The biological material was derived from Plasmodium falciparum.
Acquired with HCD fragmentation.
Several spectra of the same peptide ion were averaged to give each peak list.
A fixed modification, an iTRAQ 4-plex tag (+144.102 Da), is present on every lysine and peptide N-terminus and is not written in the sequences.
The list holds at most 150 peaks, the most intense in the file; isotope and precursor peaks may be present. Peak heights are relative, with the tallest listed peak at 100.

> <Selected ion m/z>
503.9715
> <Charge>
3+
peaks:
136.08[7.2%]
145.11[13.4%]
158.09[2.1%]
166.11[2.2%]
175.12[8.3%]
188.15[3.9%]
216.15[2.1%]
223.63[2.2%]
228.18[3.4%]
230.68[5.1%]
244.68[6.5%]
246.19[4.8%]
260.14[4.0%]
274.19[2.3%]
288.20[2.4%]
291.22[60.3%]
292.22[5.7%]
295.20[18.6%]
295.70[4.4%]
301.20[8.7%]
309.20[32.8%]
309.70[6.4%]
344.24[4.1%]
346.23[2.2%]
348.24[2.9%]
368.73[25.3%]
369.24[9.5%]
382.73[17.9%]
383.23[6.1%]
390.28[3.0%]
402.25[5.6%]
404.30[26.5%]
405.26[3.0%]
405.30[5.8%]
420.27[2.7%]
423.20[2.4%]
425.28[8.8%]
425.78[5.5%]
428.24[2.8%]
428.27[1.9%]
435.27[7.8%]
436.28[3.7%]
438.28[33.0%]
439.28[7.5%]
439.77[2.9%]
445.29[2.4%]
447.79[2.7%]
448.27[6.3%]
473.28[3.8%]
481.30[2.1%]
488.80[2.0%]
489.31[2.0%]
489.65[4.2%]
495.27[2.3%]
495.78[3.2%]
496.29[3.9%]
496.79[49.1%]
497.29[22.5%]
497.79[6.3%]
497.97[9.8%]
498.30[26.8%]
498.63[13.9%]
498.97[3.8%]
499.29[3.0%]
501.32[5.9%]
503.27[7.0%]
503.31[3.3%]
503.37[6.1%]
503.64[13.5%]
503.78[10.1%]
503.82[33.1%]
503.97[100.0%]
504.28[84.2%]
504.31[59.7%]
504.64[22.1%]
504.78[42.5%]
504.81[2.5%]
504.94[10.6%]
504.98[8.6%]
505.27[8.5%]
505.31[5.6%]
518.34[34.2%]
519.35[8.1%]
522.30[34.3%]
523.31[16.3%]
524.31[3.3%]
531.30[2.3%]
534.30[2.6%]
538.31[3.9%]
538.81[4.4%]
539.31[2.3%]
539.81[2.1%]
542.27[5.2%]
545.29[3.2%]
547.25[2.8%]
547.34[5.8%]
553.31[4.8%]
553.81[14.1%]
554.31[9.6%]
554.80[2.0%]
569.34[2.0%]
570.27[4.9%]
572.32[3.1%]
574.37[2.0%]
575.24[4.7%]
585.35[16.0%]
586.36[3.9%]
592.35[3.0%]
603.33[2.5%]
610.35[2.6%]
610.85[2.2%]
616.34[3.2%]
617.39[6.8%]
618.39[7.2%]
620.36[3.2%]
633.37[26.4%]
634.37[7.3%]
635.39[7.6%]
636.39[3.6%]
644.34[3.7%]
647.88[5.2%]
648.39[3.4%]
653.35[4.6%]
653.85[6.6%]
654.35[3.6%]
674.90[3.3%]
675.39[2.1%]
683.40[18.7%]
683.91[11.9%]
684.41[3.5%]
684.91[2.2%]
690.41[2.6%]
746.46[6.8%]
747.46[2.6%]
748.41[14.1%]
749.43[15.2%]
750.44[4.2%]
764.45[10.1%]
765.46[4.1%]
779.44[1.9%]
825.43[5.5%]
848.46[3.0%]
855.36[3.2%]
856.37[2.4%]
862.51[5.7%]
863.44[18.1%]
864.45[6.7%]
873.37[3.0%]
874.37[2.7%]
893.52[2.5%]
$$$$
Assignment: AKEFLDNLK [very strong]
Modified residues: only the fixed ones; Calculated monoisotopic mass: 1508.8928 Da; Order not fixed by the main ion series: none
Assigned peaks: 291.22 is y1; 404.30 is y2; 518.34 is y3; 633.37 is y4; 746.46 is y5; 893.52 is y6; 647.88 is y8++; 216.15 is b1; 244.68 is b2++; 617.39 is b3; 309.20 is b3++; 764.45 is b4; 382.73 is b4++; 496.79 is b6++; 553.81 is b7++; 610.35 is b8++; 274.19 is y1-NH3; 501.32 is y3-NH3; 616.34 is y4-NH3; 545.29 is b7-NH3++; 188.15 is a1; 497.97 is prec-H2O+++; 498.30 is prec-NH3+++; 503.97 is prec+++; 402.25 is KE internal; 145.11 is tag ion; 292.22 is y1 M+1; 309.70 is b3++ M+1; 383.23 is b4++ M+1; 405.30 is y2 M+1; 497.29 is b6++ M+1; 497.79 is b6++ M+2; 498.63 is prec-NH3+++ M+1; 498.97 is prec-NH3+++ M+2; 499.29 is prec-NH3+++ M+3; 504.31 is prec+++ M+1; 504.64 is prec+++ M+2; 519.35 is y3 M+1; 554.31 is b7++ M+1; 554.80 is b7++ M+2; 610.85 is b8++ M+1; 634.37 is y4 M+1; 648.39 is y8++ M+1; 747.46 is y5 M+1; 765.46 is b4 M+1